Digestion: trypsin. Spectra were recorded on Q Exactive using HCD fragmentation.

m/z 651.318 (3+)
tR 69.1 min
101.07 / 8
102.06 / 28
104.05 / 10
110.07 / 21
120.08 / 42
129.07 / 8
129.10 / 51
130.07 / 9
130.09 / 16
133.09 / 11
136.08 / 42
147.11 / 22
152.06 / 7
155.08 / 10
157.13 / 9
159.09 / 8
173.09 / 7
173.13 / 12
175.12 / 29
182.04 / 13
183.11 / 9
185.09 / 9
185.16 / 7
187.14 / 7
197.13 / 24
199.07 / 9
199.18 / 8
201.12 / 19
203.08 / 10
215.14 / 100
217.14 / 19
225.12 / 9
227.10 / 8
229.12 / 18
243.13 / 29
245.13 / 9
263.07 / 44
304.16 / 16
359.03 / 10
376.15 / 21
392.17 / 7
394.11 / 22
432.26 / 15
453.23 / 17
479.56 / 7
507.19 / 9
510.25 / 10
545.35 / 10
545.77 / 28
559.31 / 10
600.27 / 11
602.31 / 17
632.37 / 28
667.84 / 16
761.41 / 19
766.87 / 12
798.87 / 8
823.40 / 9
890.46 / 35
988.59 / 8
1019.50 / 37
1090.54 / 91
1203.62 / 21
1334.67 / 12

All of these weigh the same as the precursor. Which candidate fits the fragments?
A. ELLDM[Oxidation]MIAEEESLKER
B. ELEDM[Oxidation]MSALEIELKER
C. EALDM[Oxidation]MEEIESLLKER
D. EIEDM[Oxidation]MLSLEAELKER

Select A (ELLDM[Oxidation]MIAEEESLKER).

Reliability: 99%
Assignments:
- 102.06: a1
- 104.05: imm M
- 173.13: SL-CO internal
- 175.12: y1
- 183.11: SL-H2O internal
- 201.12: SL internal
- 215.14: a2
- 217.14: MI-CO internal
- 225.12: b2-H2O
- 229.12: LD internal
- 243.13: b2
- 245.13: MI internal
- 263.07: DM[Oxidation] internal
- 304.16: y2
- 376.15: LDM[Oxidation] internal
- 392.17: M[Oxidation]MI internal
- 394.11: DM[Oxidation]M internal
- 432.26: y3
- 453.23: b4-H2O
- 507.19: LDM[Oxidation]M internal
- 510.25: y8++
- 545.35: y4
- 545.77: y9++
- 600.27: b5-H2O
- 602.31: y10++
- 632.37: y5
- 667.84: y11++
- 761.41: y6
- 766.87: y13-CH4SO++
- 798.87: y13++
- 890.46: y7
- 1019.50: y8
- 1090.54: y9
- 1203.62: y10
- 1334.67: y11